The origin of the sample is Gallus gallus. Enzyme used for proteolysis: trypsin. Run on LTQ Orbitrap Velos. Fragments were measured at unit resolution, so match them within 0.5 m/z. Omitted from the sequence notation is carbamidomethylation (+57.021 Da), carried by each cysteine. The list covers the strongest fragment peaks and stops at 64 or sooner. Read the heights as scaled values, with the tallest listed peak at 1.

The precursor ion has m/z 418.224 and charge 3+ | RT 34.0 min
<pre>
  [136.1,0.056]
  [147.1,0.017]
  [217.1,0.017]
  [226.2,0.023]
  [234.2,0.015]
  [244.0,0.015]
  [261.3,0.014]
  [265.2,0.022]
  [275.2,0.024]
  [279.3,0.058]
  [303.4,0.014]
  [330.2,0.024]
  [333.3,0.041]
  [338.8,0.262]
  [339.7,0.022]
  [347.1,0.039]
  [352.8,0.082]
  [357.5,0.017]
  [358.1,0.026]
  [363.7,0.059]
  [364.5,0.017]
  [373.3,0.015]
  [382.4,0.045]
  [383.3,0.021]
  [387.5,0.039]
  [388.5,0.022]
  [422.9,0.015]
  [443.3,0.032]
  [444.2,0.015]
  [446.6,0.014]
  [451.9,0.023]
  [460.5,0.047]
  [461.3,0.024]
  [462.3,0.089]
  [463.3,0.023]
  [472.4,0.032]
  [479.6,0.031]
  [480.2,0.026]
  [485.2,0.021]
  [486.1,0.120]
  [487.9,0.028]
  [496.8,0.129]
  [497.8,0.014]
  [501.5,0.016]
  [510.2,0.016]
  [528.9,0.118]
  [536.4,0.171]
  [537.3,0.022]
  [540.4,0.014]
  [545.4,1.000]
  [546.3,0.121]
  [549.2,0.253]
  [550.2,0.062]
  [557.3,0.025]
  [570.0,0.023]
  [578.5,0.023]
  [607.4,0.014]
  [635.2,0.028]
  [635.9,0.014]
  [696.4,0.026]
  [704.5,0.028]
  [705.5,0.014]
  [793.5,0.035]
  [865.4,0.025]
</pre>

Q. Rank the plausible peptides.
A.
- YPKAPFSEVSK | near certain

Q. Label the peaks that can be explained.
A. 545.4 y10++; 549.2 y5; 536.4 y10-H2O++; 496.8 y9++; 462.3 y4; 352.8 b6++; 550.2 y5 iso1; 279.3 b5++; 333.3 y3; 793.5 y7; 443.3 b4-NH3; 704.5 b6; 696.4 y6; 557.3 b5; 275.2 y5++; 463.3 y4 iso1; 705.5 b6 iso1

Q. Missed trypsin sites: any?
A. Yes, 1; the enzyme did not cut after K3.